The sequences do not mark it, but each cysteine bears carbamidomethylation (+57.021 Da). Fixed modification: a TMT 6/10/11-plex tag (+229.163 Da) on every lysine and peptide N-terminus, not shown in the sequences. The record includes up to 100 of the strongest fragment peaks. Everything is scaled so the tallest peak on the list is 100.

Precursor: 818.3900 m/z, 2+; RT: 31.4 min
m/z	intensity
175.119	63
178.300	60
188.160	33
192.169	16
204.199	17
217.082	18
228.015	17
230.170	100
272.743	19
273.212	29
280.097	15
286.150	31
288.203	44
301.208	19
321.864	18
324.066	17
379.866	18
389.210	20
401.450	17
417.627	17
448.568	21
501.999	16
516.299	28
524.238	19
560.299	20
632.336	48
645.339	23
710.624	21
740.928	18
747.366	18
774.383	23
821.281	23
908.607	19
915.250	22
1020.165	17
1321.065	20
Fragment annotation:
175.12 → y1 +R
632.34 → y5
747.37 → y6 +D
301.21 → b1 +A
516.30 → b4 +SGA
645.34 → b5 +E
774.38 → b6 +E
286.15 → y2-NH3
273.21 → a1
230.17 → cleaved tag
Interpretation: ASGAEEDDSELQR (confidence 99%)
Modifications: only the fixed ones
Molecular formula: C62[13C]4H107N18[15N]O29
Calculated mass: 1634.7587 Da
Precursor mass error: +4.1 ppm
Intensity explained: 40%
Cleavages seen: 7 of 12
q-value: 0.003
From protein: Nuclear cap-binding protein subunit 3 (Ncbp3, Q8BZR9)
Species: Mus musculus
Precursor neutral mass: 1634.765 Da
Order not shown by the fragments: S2-A4, S9-Q12

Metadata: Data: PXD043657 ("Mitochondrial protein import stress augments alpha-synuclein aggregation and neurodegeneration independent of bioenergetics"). Derived from Mus musculus. Conditions of this sample: material: spinal cord, Triton X-100 insoluble fraction; extract: 0.5% Triton X-100 insoluble fraction. Peptides were generated by digestion with trypsin. MS instrument: Orbitrap Fusion Lumos.